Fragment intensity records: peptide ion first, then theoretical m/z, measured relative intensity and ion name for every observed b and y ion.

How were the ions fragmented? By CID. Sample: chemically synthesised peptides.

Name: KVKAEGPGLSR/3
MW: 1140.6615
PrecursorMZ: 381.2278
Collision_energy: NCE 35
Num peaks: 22
175.119 30 y1
228.171 50 b2
262.151 140 y2
265.158 599 y5(2+)
278.676 10 b5(2+)
293.669 210 y6(2+)
307.187 10 b6(2+)
356.266 50 b3
358.190 20 y7(2+)
393.709 10 y8(2+)
427.303 10 b4
432.257 440 y4
440.766 50 b9(2+)
457.756 370 y9(2+)
484.282 20 b10(2+)
507.291 999 y10(2+)
529.309 130 y5
556.345 40 b5
586.331 120 y6
613.367 50 b6
715.373 20 y7
786.410 70 y8

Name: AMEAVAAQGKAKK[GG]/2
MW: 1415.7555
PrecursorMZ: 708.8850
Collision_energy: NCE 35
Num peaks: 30
203.085 20 b2
261.156 400 y1
332.127 120 b3
389.251 190 y2
403.165 230 b4
422.754 30 y7(2+)
458.272 100 y8(2+)
460.288 280 y3
479.245 10 b10(2+)
502.233 130 b5
507.806 60 y9(2+)
514.763 30 b11(2+)
543.325 200 y10(2+)
573.270 150 b6
588.383 190 y4
607.846 230 y11(2+)
644.307 260 b7
645.404 729 y5
673.366 110 y12(2+)
772.366 70 b8
773.463 170 y6
829.387 30 b9
844.500 669 y7
915.537 999 y8
957.482 70 b10
1014.605 240 y9
1028.519 300 b11
1085.643 50 y10
1156.614 480 b12
1214.685 50 y11

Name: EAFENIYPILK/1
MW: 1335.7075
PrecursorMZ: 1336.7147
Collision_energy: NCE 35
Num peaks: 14
470.334 999 y4
477.198 20 b4
591.241 40 b5
633.397 569 y5
704.325 130 b6
746.481 100 y6
860.524 240 y7
867.388 180 b7
964.441 40 b8
989.567 70 y8
1077.525 120 b9
1136.635 100 y9
1190.609 130 b10
1207.672 110 y10

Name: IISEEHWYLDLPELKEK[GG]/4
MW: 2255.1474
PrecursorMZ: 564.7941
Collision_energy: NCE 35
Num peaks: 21
227.175 80 b2
316.192 10 y4(2+)
400.227 20 y9(3+)
429.240 290 y6(2+)
485.782 50 y7(2+)
516.608 10 y11(3+)
518.293 50 y3
529.751 10 b8(2+)
543.295 20 y8(2+)
599.838 10 y9(2+)
605.309 20 y13(3+)
631.377 60 y4
643.806 100 b10(2+)
677.334 999 y15(3+)
700.348 60 b11(2+)
709.352 40 b6
715.028 220 y16(3+)
760.420 30 y5
813.396 20 b13(2+)
857.473 100 y6
1286.605 10 b10

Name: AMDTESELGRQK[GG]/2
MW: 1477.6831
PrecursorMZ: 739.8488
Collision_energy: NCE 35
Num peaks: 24
261.156 120 y1
318.112 50 b3
389.214 100 y2
419.159 60 b4
466.251 20 y7(2+)
530.773 20 y8(2+)
545.315 220 y3
548.202 80 b5
581.297 150 y9(2+)
602.337 999 y4
635.234 40 b6
638.810 220 y10(2+)
704.330 60 y11(2+)
715.421 470 y5
764.277 90 b7
844.464 200 y6
877.361 150 b8
931.496 529 y7
934.382 50 b9
1060.538 130 y8
1090.483 410 b10
1161.586 40 y9
1218.542 300 b11
1276.613 50 y10

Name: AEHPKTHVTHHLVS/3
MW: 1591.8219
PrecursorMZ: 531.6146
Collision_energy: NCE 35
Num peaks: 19
205.118 71 y2
338.146 167 b3
396.722 119 y7(2+)
401.204 71 b7(2+)
450.738 143 b8(2+)
455.261 48 y4
465.251 690 y8(2+)
501.262 48 b9(2+)
515.775 71 y9(2+)
563.294 48 b5
569.791 119 b10(2+)
592.320 24 y5
628.349 595 y11(2+)
638.321 333 b11(2+)
693.368 95 y6
694.863 999 b12(2+)
696.878 119 y12(2+)
744.397 119 b13(2+)
792.436 24 y7

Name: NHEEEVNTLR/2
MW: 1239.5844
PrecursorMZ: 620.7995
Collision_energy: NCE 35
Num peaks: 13
252.109 406 b2
381.152 187 b3
389.251 62 y3
503.294 187 y4
510.194 94 b4
563.778 468 y9(2+)
602.362 219 y5
639.237 94 b5
731.405 219 y6
738.305 94 b6
860.447 624 y7
989.490 999 y8
1066.480 31 b9

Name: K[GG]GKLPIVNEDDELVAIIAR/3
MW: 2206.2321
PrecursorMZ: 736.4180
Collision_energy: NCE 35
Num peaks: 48
246.156 100 y2
271.176 30 b4(2+)
272.184 30 y5(2+)
300.167 50 b2
319.703 20 b5(2+)
321.719 20 y6(2+)
359.240 390 y3
376.245 140 b6(2+)
378.261 50 y7(2+)
425.779 90 b7(2+)
428.262 60 b3
442.782 90 y8(2+)
472.324 509 y4
482.801 80 b8(2+)
500.295 50 y9(2+)
541.346 130 b4
543.361 999 y5
547.322 240 b9(2+)
557.809 80 y10(2+)
604.835 270 b10(2+)
622.330 180 y11(2+)
638.398 150 b5
642.430 829 y6
662.349 220 b11(2+)
679.352 270 y12(2+)
726.870 420 b12(2+)
751.482 170 b6
755.514 350 y7
783.412 809 b13(2+)
785.428 110 y14(2+)
832.946 699 b14(2+)
833.954 969 y15(2+)
850.551 280 b7
868.465 909 b15(2+)
884.556 190 y8
890.496 80 y16(2+)
954.544 140 y17(2+)
964.594 100 b8
981.549 589 b17(2+)
983.054 270 y18(2+)
999.583 210 y9
1017.068 120 b18(2+)
1093.636 30 b9
1114.610 190 y10
1208.663 20 b10
1243.653 70 y11
1323.690 10 b11
1357.696 40 y12

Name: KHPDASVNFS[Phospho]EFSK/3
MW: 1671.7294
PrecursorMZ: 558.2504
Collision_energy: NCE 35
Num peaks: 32
234.145 110 y2
239.624 20 b4(2+)
266.161 200 b2
275.143 20 b5(2+)
318.659 80 b6(2+)
363.214 90 b3
368.193 609 b7(2+)
381.213 110 y3
412.665 320 y6(2+)
425.214 420 b8(2+)
469.686 360 y7(2+)
478.241 110 b4
498.749 290 b9(2+)
510.256 350 y4
519.221 310 y8(2+)
549.278 999 b5
582.248 30 b10(2+)
598.255 80 y10(2+)
636.310 390 b6
646.769 140 b11(2+)
655.769 300 y11(2+)
677.254 360 y5
704.295 370 y12(2+)
720.303 120 b12(2+)
735.378 390 b7
763.819 210 b13(2+)
772.825 80 y13(2+)
824.323 260 y6
849.421 120 b8
938.366 430 y7
1037.434 10 y8
1195.503 10 y10

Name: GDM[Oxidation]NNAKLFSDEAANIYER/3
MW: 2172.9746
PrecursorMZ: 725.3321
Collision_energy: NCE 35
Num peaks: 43
304.162 170 y2
320.091 20 b3
347.680 30 y5(2+)
374.158 10 b7(2+)
383.198 20 y6(2+)
418.717 20 y7(2+)
434.134 20 b4
467.225 999 y3
483.238 30 y8(2+)
504.234 120 b9(2+)
540.751 30 y9(2+)
547.750 30 b10(2+)
548.177 80 b5
580.309 300 y4
584.267 60 y10(2+)
605.264 170 b11(2+)
619.214 110 b6
657.802 100 y11(2+)
669.785 240 b12(2+)
694.352 929 y5
705.304 799 b13(2+)
714.344 180 y12(2+)
740.822 330 b14(2+)
747.309 130 b7
765.389 939 y6
778.391 80 y13(2+)
797.844 310 b15(2+)
813.910 60 y14(2+)
836.426 649 y7
854.386 979 b16(2+)
860.393 120 b8
870.931 60 y15(2+)
927.953 150 y16(2+)
935.917 280 b17(2+)
965.469 150 y8
1000.439 360 b18(2+)
1001.470 120 y17(2+)
1007.461 180 b9
1080.496 100 y9
1094.494 60 b10
1167.528 180 y10
1209.521 30 b11
1338.563 20 b12

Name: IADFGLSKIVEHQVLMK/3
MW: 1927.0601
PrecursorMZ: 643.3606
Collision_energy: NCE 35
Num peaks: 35
185.128 20 b2
278.153 30 y2
300.155 130 b3
378.215 50 y6(2+)
391.237 40 y3
442.737 20 y7(2+)
447.224 30 b4
473.274 20 b9(2+)
490.306 40 y4
492.271 50 y8(2+)
504.245 40 b5
548.813 50 y9(2+)
587.329 20 b11(2+)
612.860 90 y10(2+)
617.329 150 b6
618.364 100 y5
656.376 110 y11(2+)
704.361 30 b7
712.918 60 y12(2+)
719.888 30 b13(2+)
741.429 769 y13(2+)
755.423 100 y6
769.422 70 b14(2+)
814.963 609 y14(2+)
825.964 50 b15(2+)
832.456 60 b8
872.477 999 y15(2+)
884.466 70 y7
891.485 170 b16(2+)
907.995 889 y16(2+)
945.540 30 b9
983.534 50 y8
1044.609 20 b10
1096.618 20 y9
1173.651 20 b11